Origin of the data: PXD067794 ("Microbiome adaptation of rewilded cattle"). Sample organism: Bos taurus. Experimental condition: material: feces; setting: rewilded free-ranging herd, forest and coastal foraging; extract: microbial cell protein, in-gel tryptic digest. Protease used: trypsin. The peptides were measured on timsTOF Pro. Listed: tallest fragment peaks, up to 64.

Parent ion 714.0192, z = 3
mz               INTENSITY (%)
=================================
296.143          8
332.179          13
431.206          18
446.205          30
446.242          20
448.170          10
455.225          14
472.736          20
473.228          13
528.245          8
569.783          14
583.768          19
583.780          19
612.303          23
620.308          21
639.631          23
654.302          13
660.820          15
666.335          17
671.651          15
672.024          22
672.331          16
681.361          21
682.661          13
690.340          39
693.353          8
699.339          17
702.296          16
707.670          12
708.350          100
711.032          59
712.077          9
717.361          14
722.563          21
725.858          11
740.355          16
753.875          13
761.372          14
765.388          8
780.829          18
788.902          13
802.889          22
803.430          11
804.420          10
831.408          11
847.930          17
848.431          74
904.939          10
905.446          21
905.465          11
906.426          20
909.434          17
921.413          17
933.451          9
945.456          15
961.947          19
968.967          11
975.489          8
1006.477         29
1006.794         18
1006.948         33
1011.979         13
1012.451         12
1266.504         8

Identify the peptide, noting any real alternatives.
KW[Oxidation]DPYKQGFGNIATNAEGK
Confidence: 90%

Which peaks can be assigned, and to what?
708.350 is precursor-NH3³⁺; 690.340 is y7; 446.205 is b3; 1006.477 is y18²⁺; 612.303 is b10²⁺; 802.889 is b14-H2O²⁺; 905.446 is y17²⁺; 472.736 is b7-H2O²⁺; 583.780 is b9²⁺; 847.930 is y16²⁺; 672.331 is y7-H2O; 945.456 is b7-NH3; 761.372 is b13²⁺; 473.228 is b7-NH3²⁺; 803.430 is y8; 725.858 is b12²⁺; 968.967 is b17²⁺

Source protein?
Fibrinogen beta chain (FGB, P02676), residues 272 to 290.